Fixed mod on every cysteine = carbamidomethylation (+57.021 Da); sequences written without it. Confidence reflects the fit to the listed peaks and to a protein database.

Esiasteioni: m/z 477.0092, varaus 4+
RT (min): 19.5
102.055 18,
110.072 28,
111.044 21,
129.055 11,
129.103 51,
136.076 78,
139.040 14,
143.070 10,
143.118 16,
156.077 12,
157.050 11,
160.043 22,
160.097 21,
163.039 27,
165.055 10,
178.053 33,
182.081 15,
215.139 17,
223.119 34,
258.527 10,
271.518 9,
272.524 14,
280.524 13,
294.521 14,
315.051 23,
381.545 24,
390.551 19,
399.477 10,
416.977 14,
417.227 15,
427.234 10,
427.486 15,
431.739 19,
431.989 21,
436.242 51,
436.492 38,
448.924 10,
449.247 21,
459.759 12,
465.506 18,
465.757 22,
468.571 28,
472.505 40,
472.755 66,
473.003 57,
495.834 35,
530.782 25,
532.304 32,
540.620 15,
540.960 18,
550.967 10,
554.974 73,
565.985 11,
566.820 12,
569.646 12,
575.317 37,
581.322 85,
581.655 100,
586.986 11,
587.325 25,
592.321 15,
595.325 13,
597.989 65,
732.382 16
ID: (+42.01)-SRPSSRAIYLHRKEY, 0.99
Chemical formula: C84H133N27O24; Calculated monoisotopic mass: 1904.0017 Da; Organism: Homo sapiens; Order taken from the database: S1-R2, P3-I8, R12-K13
Fragment matches: 102.06 [a1], 110.07 [immonium H], 136.08 [immonium Y], 182.08 [y1], 449.25 [b8++], 472.51 [prec-H2O++++], 472.76 [prec-NH3++++], 473.00 [prec-NH3++++ 13C], 530.78 [b9++], 532.30 [b13+++], 540.62 [y13+++], 540.96 [y13+++ 13C], 575.32 [b14+++], 587.33 [b10++], 595.33 [y4], 732.38 [y5]

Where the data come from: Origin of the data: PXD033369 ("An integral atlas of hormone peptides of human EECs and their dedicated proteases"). The sample analysed here came from Homo sapiens. Lysates: urea lysis, methanol/chloroform peptide extraction; supernatants acidified. Reduction/alkylation, Oasis HLB SPE. Nano-LC C18 (Poroshell 50 cm), 95 min gradient, Orbitrap Exploris 480 DDA, stepped HCD. The peptides were measured without protease digestion. Which instrument? Orbitrap Exploris 480.